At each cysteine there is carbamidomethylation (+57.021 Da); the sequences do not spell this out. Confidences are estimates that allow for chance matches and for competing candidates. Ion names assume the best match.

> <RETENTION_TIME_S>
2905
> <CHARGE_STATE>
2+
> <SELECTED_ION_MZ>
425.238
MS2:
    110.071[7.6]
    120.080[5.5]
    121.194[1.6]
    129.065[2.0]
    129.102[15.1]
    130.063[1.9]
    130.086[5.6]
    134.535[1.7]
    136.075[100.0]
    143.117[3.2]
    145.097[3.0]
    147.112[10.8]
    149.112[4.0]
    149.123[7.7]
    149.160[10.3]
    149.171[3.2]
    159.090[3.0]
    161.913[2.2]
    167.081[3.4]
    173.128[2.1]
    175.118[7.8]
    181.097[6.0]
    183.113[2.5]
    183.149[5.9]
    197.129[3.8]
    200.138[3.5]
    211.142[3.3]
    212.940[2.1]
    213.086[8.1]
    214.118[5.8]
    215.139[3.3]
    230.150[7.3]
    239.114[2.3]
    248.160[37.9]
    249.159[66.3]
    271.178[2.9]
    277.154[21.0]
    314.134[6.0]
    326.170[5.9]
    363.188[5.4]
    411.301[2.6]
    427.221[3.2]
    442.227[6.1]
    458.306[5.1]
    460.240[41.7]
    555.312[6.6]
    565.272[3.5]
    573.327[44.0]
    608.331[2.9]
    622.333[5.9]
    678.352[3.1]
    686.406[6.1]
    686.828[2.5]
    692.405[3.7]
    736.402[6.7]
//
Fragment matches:
147.112  y1 +K
248.160  y2 +T
363.188  y3 +D
460.240  y4 +P
573.327  y5 +L
686.406  y6 +L
277.154  b2 +YL
129.102  y1-H2O
130.086  y1-NH3
230.150  y2-H2O
442.227  y4-H2O
555.312  y5-H2O
249.159  a2
183.149  int LP-CO
211.142  int LP
213.086  int PD
314.134  int PDT
326.170  int LPD
427.221  int LPDT
136.075  imm. Y
Match: YLLPDTK, almost certain
Mods: none | Intensity explained: 75% | Backbone bonds with an ion: 6 of 6 | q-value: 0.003 | Protein match: Endoplasmin (HSP90B1, P14625) | Organism: Homo sapiens | Peptide ends: one end was not made by the enzyme | Residues whose order the peaks leave open: none

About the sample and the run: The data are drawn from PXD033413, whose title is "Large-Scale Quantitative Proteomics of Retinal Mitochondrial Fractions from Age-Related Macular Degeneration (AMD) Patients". The sample originates from Homo sapiens. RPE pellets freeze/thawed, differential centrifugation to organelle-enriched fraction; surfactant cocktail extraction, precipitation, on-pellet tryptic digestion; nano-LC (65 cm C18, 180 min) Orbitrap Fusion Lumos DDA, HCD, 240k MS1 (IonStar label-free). Sample details: material: retinal pigment epithelium, organelle-enriched fraction; clinical group: no AMD (Minnesota Grading System stage 1). Enzyme used for proteolysis: trypsin. Recorded on Orbitrap Fusion Lumos.